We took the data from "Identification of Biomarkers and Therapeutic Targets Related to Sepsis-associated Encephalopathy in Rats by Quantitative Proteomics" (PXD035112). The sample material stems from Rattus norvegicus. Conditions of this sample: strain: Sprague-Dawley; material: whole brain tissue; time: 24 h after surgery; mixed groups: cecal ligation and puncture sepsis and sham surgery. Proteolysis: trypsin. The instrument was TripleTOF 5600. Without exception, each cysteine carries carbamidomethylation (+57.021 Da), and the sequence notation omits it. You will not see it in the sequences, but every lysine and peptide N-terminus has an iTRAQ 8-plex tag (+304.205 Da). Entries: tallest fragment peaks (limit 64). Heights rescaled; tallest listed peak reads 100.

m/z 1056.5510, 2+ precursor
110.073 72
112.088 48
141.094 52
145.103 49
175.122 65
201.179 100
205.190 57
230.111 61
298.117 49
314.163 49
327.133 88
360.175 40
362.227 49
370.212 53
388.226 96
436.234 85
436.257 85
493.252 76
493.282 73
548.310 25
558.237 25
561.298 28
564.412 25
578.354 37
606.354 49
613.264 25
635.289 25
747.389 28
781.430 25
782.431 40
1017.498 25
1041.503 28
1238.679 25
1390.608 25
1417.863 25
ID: MGLPDNYWQLSDVNR
Chance of being right: 90%
Modified residues: only the fixed ones
Monoisotopic mass: 2111.0413 Da
Precursor mass error: +21.8 ppm
Share of listed intensity explained: 33%
Cleavages seen: 6 of 14
Source protein: Myotubularin related protein 7 (Mtmr7, A0A8I6GGY0)
Protein positions: 163-177
Measured neutral mass: 2111.087 Da
Order not fixed by the main ion series: P4-Y7, W8-D12, V13-N14
Explained peaks: 112.088 immonium R-NH3 | 175.122 y1 | 327.133 internal-PDN | 388.226 y3 | 436.257 b1 | 493.282 b2 | 578.354 a3 | 606.354 b3 | 1017.498 y8